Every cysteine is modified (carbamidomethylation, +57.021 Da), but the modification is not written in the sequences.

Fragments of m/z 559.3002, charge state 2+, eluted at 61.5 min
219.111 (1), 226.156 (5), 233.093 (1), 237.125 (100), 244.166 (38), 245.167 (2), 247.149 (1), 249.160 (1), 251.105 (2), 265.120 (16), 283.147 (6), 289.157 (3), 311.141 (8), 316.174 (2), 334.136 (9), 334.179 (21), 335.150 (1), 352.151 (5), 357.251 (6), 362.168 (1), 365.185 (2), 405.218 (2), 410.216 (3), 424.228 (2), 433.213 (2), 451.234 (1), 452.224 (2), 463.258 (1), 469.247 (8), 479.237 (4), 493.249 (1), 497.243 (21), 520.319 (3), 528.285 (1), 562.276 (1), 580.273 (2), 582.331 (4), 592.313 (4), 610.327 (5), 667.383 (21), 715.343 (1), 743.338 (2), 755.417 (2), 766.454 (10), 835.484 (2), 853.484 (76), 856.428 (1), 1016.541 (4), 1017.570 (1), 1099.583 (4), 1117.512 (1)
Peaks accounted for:
| m/z | ion |
|---|---|
| 244.166 | y(2) +PK |
| 357.251 | y(3) +I |
| 520.319 | y(4) +Y |
| 667.383 | y(5) +F |
| 766.454 | y(6) +V |
| 853.484 | y(7) +S |
| 1016.541 | y(8) +Y |
| 265.120 | b(2) +TY |
| 352.151 | b(3) +S |
| 226.156 | y(2)-H2O |
| 433.213 | b(4)-H2O |
| 580.273 | b(5)-H2O |
| 743.338 | b(6)-H2O |
| 856.428 | b(7)-H2O |
| 237.125 | a(2) |
| 233.093 | internal YS-H2O |
| 251.105 | internal YS |
| 283.147 | internal FY-CO |
| 311.141 | internal FY |
| 334.179 | internal SVF |
| 497.243 | internal YSVF |
Peptide: TYSVFYIPK
Estimated confidence: 99%
PTMs: none | Monoisotopic mass: 1116.5855 Da | Precursor mass error: +0.3 ppm | Share of listed intensity explained: 82% | Bond coverage: 7 of 8

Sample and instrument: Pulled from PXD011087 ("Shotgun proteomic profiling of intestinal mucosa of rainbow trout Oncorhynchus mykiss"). The sample was taken from Oncorhynchus mykiss. Rainbow trout were bath-exposed to Yersinia ruckeri biotype 1 (CSF007-82) or biotype 2 (A7959-11), or mock-exposed to sterile broth, and the posterior intestinal mucosa was sampled to profile proteome changes. Pools of three fish form three biological replicates per group; these runs are the information-dependent acquisition runs at 3 days post exposure. The digest was prepared with trypsin. For these measurements the instrument was TripleTOF 5600.